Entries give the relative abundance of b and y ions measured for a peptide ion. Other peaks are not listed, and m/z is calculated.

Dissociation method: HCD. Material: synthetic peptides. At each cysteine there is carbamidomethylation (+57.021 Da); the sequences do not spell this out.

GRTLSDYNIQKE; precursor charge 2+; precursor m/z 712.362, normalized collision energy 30
276.155	749	y2
404.214	200	y3
428.262	60	b4
454.217	160	b8++
510.759	120	b9++
515.294	80	b5
630.321	599	b6
793.384	190	b7
794.404	130	y6
907.427	809	b8
1020.511	709	b9
1148.569	999	b10

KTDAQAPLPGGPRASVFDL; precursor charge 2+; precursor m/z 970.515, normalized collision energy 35
132.102	20	y1
230.150	80	b2
247.129	40	y2
345.177	170	b3
394.197	20	y3
416.214	130	b4
544.273	120	b5
615.310	300	b6
712.362	70	b7
807.436	40	y7
825.446	150	b8
847.455	30	b17++
904.489	90	y8
904.968	80	b18++
961.510	80	y9
1018.532	90	y10
1115.584	729	y11
1228.668	60	y12
1325.721	999	y13
1396.758	250	y14
1524.817	40	y15
1595.854	30	y16

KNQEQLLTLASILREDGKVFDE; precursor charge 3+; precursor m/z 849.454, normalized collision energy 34
148.060	999	y1
243.145	451	b2
263.087	870	y2
314.656	97	b5++
371.204	580	b3
410.156	773	y3
427.740	97	b7++
478.264	387	b8++
500.246	226	b4
509.224	193	y4
570.325	97	b10++
628.305	354	b5
694.341	354	y6
704.359	97	y12++
739.878	258	y13++
741.389	644	b6
796.420	193	y14++
846.944	322	y15++
854.473	451	b7
869.497	161	b15++
903.486	322	y16++
927.010	419	b16++
955.521	644	b8
960.028	161	y17++
1019.568	805	b18++
1024.057	258	y18++
1069.102	322	b19++
1088.578	129	y19++
1142.637	129	b20++
1152.608	129	y20++
1209.629	193	y21++
1407.711	129	y12

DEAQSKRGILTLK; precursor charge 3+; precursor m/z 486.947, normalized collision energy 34
147.113	240	y1
245.077	420	b2
260.197	100	y2
316.114	50	b3
361.245	70	y3
400.771	40	y7++
464.819	30	y8++
474.329	40	y4
508.335	230	y9++
549.799	10	b10++
572.364	240	y10++
600.323	20	b11++
607.883	999	y11++
644.434	20	y6
656.865	20	b12++
672.404	60	y12++
1015.662	20	y9

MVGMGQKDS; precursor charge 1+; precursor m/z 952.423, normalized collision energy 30
231.116	150	b2
288.138	599	b3
349.172	659	y3
419.178	140	b4
477.230	210	y4
534.252	599	y5
604.258	250	b6
665.292	130	y6
722.314	999	y7
732.353	210	b7
847.380	569	b8

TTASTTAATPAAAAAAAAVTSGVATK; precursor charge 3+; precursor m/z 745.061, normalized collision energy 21
203.103	628	b2
274.140	214	b3
361.172	257	b4
462.219	157	b5
475.287	228	y5
562.320	400	y6
563.267	257	b6
634.304	442	b7
663.367	856	y7
714.396	428	y17++
762.436	927	y8
764.920	414	y18++
800.439	500	y19++
806.389	314	b9
833.473	856	y9
835.957	599	y20++
886.481	999	y21++
904.510	571	y10
937.005	285	y22++
975.547	828	y11
980.521	342	y23++
1016.039	414	y24++
1046.584	228	y12
1117.621	157	y13

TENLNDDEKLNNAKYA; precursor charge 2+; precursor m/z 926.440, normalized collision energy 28
231.098	519	b2
253.118	210	y2
345.140	859	b3
381.213	500	y3
452.250	150	y4
458.225	320	b4
566.293	120	y5
572.267	90	b5
640.810	10	y11++
643.797	20	b11++
680.336	240	y6
687.294	130	b6
697.831	60	y12++
700.818	90	b12++
736.337	160	b13++
754.373	140	y13++
793.420	170	y7
800.384	280	b14++
802.321	90	b7
811.394	539	y14++
875.916	50	y15++
881.916	999	b15++
921.515	150	y8
931.364	80	b8
1050.558	190	y9
1059.459	70	b9
1165.585	150	y10
1172.543	170	b10
1280.612	170	y11
1286.586	120	b11
1394.655	320	y12
1400.629	110	b12
1471.666	240	b13
1507.739	80	y13
1599.761	40	b14
1621.782	50	y14